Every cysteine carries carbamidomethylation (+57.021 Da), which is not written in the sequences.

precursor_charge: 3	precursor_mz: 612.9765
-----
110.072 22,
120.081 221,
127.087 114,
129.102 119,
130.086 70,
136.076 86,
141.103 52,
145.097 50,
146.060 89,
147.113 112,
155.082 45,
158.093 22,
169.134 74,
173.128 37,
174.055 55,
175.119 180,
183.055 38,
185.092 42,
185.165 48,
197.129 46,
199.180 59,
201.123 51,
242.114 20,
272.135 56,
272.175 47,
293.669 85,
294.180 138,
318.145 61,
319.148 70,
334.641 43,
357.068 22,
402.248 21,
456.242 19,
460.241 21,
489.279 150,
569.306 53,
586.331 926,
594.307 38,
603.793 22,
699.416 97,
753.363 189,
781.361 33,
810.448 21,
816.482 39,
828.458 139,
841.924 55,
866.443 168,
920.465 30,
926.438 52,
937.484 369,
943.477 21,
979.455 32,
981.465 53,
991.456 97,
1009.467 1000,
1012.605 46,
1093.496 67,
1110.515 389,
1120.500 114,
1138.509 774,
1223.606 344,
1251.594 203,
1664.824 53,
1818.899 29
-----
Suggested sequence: unknown

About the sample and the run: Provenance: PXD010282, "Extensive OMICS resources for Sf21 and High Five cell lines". The study's record names Spodoptera frugiperda and Trichoplusia ni. Digested with trypsin. Note that fragments of known charge are reported as if singly charged.